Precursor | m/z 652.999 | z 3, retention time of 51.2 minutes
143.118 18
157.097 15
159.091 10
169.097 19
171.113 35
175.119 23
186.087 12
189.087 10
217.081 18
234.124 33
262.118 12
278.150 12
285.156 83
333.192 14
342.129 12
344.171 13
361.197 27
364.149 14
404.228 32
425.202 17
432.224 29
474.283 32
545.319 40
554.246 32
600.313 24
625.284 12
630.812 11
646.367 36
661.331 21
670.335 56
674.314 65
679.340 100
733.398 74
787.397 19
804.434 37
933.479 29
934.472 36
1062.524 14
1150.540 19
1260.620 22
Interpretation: VANFPAPPTEEASTAIWR
Estimated probability: 0.99
Backbone bonds with an ion: 14 of 17
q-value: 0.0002
Precursor neutral mass: 1955.975 Da
Specificity: one end was not made by the enzyme
Order taken from the database: V1-A2, P5-A6, P8-T9
Labelled peaks:
143.118 18 a_2
157.097 15 ?
159.091 10 immonium W
169.097 19 PA internal
171.113 35 b_2
175.119 23 y_1
186.087 12 AN internal
189.087 10 ST internal
217.081 18 ?
234.124 33 NF-CO internal
262.118 12 NF internal
278.150 12 ?
285.156 83 b_3
333.192 14 ?
342.129 12 ?
344.171 13 y_2-NH3
361.197 27 y_2
364.149 14 ?
404.228 32 a_4
425.202 17 PPTE internal
432.224 29 b_4
474.283 32 y_3
545.319 40 y_4
554.246 32 PPTEE internal
600.313 24 b_6
625.284 12 PPTEEA internal
630.812 11 y_11²⁺
646.367 36 y_5
661.331 21 ?
670.335 56 y_12-H2O²⁺
674.314 65 ?
679.340 100 y_12²⁺
733.398 74 y_6
787.397 19 ?
804.434 37 y_7
933.479 29 y_8
934.472 36 ?
1062.524 14 y_9
1150.540 19 ?
1260.620 22 y_11

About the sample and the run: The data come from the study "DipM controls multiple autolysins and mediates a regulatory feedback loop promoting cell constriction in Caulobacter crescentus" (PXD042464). Sample: Caulobacter vibrioides. Conditions of this sample: strain: NA1000 derivative; material: cells; extract: anti-FLAG co-immunoprecipitation after formaldehyde crosslinking. Enzyme used for proteolysis: trypsin. Acquisition: HCD on Q Exactive Plus.